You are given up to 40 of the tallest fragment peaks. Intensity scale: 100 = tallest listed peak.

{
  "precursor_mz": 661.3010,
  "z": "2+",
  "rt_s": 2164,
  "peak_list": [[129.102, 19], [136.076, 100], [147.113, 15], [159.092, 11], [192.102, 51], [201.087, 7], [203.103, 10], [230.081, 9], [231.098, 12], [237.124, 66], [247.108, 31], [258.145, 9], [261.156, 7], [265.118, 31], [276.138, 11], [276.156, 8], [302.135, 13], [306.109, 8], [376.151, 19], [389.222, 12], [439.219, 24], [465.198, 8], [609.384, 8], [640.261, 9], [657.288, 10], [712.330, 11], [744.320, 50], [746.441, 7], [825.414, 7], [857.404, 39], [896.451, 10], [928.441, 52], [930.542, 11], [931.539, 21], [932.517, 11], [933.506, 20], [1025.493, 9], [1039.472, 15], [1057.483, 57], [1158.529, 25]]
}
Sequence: YTEALSW[+31.9898]YEK
Probability: 90%
Other possibilities: -
Chemical formula: C61H84N12O21 | Calculated monoisotopic mass: 1320.5874 Da | Error: +0.0 ppm | Bonds covered: 9 of 9 | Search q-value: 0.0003 | Neutral mass: 1320.587 Da | Residues the ladder does not order: none
Peak identities: 129.10 is y1-H2O, 136.08 is imm(Y), 147.11 is y1, 159.09 is imm(W), 201.09 is EA internal, 203.10 is TE-CO internal, 231.10 is TE internal, 237.12 is a2, 247.11 is b2-H2O, 258.15 is y2-H2O, 265.12 is b2, 276.16 is y2, 302.14 is TEA internal, 306.11 is SW[+31.9898] internal, 376.15 is b3-H2O, 439.22 is y3, 465.20 is b4, 640.26 is y4-NH3, 657.29 is y4, 744.32 is y5, 857.40 is y6, 928.44 is y7, 1039.47 is y8-H2O, 1057.48 is y8, 1158.53 is y9

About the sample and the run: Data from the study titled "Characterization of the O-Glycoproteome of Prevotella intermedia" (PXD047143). This one is from Prevotella intermedia ATCC 25611 = DSM 20706. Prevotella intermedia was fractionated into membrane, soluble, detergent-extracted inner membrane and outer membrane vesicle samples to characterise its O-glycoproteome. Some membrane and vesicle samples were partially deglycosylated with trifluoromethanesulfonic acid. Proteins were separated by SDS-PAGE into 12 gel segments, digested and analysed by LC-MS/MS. Sample conditions: strain: ATCC 25611. Proteolytic enzyme: trypsin. Spectra were acquired on Orbitrap Fusion Lumos.